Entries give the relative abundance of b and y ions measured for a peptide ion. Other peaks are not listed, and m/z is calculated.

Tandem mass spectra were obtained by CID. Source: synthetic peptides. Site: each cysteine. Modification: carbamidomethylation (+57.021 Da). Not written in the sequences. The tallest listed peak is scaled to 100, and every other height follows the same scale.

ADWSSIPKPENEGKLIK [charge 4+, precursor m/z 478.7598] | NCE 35
{1252.726, 1%}(y11) {1027.578, 1%}(y9) {982.499, 1%}(b9) {920.994, 1%}(y16(2+))
{885.446, 1%}(b8) {863.480, 1%}(y15(2+)) {826.918, 1%}(b15(2+)) {801.483, 1%}(y7)
{770.441, 3%}(y14(2+)) {770.376, 3%}(b14(2+)) {757.352, 1%}(b7) {726.925, 5%}(y13(2+))
{706.328, 1%}(b13(2+)) {687.440, 1%}(y6) {683.409, 1%}(y12(2+)) {677.817, 1%}(b12(2+))
{660.299, 1%}(b6) {626.867, 10%}(y11(2+)) {613.296, 1%}(b11(2+)) {589.309, 1%}(b16(3+))
{578.340, 1%}(y10(2+)) {575.989, 100%}(y15(3+)) {558.397, 1%}(y5) {547.215, 1%}(b5)
{514.293, 17%}(y9(2+)) {513.963, 17%}(y14(3+)) {501.376, 1%}(y4) {491.753, 1%}(b9(2+))
{484.952, 2%}(y13(3+)) {465.766, 1%}(y8(2+)) {460.183, 2%}(b4) {455.942, 2%}(y12(3+))
{443.227, 1%}(b8(2+)) {418.247, 3%}(y11(3+)) {401.245, 1%}(y7(2+)) {385.896, 1%}(y10(3+))
{373.281, 1%}(y3) {373.151, 1%}(b3) {344.224, 1%}(y6(2+)) {343.198, 1%}(y9(3+))
{279.702, 1%}(y5(2+)) {260.197, 1%}(y2) {251.192, 1%}(y4(2+)) {187.144, 5%}(y3(2+))
{187.071, 5%}(b2) {186.804, 5%}(y5(3+)) {167.797, 1%}(y4(3+)) {147.113, 1%}(y1)

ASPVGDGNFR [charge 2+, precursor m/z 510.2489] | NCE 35
{861.421, 3%}(y8) {845.379, 1%}(b9) {764.369, 1%}(y7) {698.310, 1%}(b8)
{665.300, 8%}(y6) {608.279, 1%}(y5) {584.267, 1%}(b7) {527.246, 1%}(b6)
{493.252, 3%}(y4) {474.730, 2%}(y9(2+)) {436.230, 1%}(y3) {431.214, 100%}(y8(2+))
{412.219, 2%}(b5) {355.198, 3%}(b4) {333.154, 1%}(y6(2+)) {322.187, 1%}(y2)
{256.129, 1%}(b3) {175.119, 1%}(y1) {159.076, 1%}(b2)

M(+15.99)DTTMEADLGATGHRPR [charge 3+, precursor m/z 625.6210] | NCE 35
{1253.502, 1%}(b12) {1152.455, 1%}(b11) {1079.570, 1%}(y10) {1024.396, 1%}(b9)
{911.312, 2%}(b8) {864.410, 31%}(y16(2+)) {851.459, 1%}(y8) {850.872, 1%}(b16(2+))
{806.897, 98%}(y15(2+)) {802.346, 1%}(b15(2+)) {796.285, 3%}(b7) {756.373, 100%}(y14(2+))
{725.248, 3%}(b6) {724.295, 1%}(b14(2+)) {723.401, 3%}(y6) {705.849, 70%}(y13(2+))
{640.329, 31%}(y12(2+)) {596.205, 6%}(b5) {575.807, 30%}(y11(2+)) {565.332, 1%}(y4)
{540.289, 9%}(y10(2+)) {482.775, 23%}(y9(2+)) {465.165, 4%}(b4) {428.273, 1%}(y3)
{426.233, 4%}(y8(2+)) {397.723, 2%}(y7(2+)) {364.117, 6%}(b3) {362.204, 1%}(y6(2+))
{311.680, 1%}(y5(2+)) {283.169, 1%}(y4(2+)) {272.172, 1%}(y2) {263.070, 26%}(b2)

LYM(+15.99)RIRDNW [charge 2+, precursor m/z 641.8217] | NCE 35
{1078.546, 2%}(b8) {1006.489, 1%}(y7) {964.503, 2%}(b7) {859.453, 1%}(y6)
{849.476, 2%}(b6) {703.352, 5%}(y5) {693.375, 1%}(b5) {590.268, 6%}(y4)
{585.280, 2%}(y8(2+)) {580.291, 5%}(b4) {539.777, 16%}(b8(2+)) {503.748, 4%}(y7(2+))
{482.755, 100%}(b7(2+)) {434.167, 11%}(y3) {430.230, 3%}(y6(2+)) {425.242, 7%}(b6(2+))
{424.190, 2%}(b3) {352.180, 1%}(y5(2+)) {347.191, 1%}(b5(2+)) {319.140, 2%}(y2)
{277.155, 2%}(b2) {205.097, 3%}(y1)

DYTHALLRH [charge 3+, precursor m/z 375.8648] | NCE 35
{847.490, 1%}(y7) {814.409, 1%}(b7) {746.442, 1%}(y6) {701.325, 6%}(b6)
{609.383, 90%}(y5) {588.241, 9%}(b5) {538.346, 48%}(y4) {517.204, 7%}(b4)
{505.780, 100%}(y8(2+)) {485.759, 63%}(b8(2+)) {407.708, 24%}(b7(2+)) {380.145, 7%}(b3)
{373.725, 7%}(y6(2+)) {351.166, 18%}(b6(2+)) {312.178, 32%}(y2) {294.624, 2%}(b5(2+))
{279.098, 96%}(b2) {269.677, 6%}(y4(2+)) {259.106, 3%}(b4(2+)) {156.593, 67%}(y2(2+))